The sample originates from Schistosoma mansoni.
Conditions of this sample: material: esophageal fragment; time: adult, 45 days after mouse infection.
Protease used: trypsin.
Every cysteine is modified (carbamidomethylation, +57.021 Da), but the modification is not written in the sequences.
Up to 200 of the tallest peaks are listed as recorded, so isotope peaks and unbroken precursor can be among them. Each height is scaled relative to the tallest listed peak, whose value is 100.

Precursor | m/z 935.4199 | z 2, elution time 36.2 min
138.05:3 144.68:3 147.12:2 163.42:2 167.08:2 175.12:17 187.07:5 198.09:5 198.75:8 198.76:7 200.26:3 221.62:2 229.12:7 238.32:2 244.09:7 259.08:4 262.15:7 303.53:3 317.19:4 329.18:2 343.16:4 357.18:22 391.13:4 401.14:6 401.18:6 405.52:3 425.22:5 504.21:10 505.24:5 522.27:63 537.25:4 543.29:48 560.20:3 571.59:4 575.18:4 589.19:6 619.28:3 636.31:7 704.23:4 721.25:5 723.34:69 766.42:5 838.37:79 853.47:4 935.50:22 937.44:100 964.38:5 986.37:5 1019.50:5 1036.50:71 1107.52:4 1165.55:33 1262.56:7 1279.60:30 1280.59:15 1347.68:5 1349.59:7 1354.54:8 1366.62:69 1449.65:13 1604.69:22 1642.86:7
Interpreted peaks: y1 at 175.12, b2 at 229.12, int(DQ) at 244.09, y2 at 262.15, a3 at 329.18, int(NEV) at 343.16, b3 at 357.18, int(DQM[Oxidation]) at 391.13, y3 at 425.22, b4 at 504.21, y4-NH3 at 505.24, y4 at 522.27, y5-NH3 at 619.28, y5 at 636.31, y6 at 723.34, y7 at 838.37, y8 at 937.44, y9 at 1036.50, y10 at 1165.55, y11-NH3 at 1262.56, y11 at 1279.60, y12-NH3 at 1349.59, y12 at 1366.62
What it could be: {"IDQM[Oxidation]SNEVVDSNPYSR": 0.99}
Monoisotopic mass: 1868.8211 Da | Intensity explained: 70% | Taxon: Schistosoma mansoni | Neutral mass: 1868.825 Da | Order not fixed by the main ion series: I1-D2